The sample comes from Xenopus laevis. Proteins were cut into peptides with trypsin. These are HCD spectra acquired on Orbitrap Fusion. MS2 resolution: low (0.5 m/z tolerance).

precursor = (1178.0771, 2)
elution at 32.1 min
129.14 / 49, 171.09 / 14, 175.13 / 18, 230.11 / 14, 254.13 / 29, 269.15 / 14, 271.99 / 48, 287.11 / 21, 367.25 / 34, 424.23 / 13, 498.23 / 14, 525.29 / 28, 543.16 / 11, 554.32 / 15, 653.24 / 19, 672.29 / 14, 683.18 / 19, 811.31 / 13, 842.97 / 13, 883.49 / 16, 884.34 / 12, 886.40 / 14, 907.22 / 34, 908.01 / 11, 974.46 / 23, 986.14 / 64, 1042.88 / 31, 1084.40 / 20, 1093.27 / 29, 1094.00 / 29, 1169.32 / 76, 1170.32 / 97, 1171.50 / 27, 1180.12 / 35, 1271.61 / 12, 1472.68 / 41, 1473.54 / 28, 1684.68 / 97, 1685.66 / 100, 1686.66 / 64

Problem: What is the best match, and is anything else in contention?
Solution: VATIGTKPDSNTPVYQESYER (confidence 0.99)

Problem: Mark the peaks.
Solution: 1685.66 (y14 isotope), 1684.68 (y14), 1170.32 (y9), 1169.32 (prec-H2O 2+), 986.14 (y17 2+), 271.99 (b3), 1472.68 (y12), 367.25 (b4-H2O), 907.22 (y15 2+), 1042.88 (y18 2+), 254.13 (b3-H2O), 1093.27 (y19 2+), 1473.54 (y12 isotope), 525.29 (b6-H2O), 1171.50 (y9 isotope), 974.46 (y7), 287.11 (y2-NH3), 1084.40 (b11), 683.18 (y5), 653.24 (b7-H2O), 175.13 (y1), 883.49 (b9), 554.32 (y4), 171.09 (b2), 842.97 (y14 2+), 424.23 (b5-H2O), 811.31 (y6), 1271.61 (y10), 543.16 (b6)

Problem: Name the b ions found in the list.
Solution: b2, b3, b6, b9 and b11.

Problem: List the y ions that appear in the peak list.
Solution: y1, y4, y5, y6, y7, y9, y10, y12, y14, y15, y17, y18 and y19.

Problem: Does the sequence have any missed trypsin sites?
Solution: Missed cleavages: none.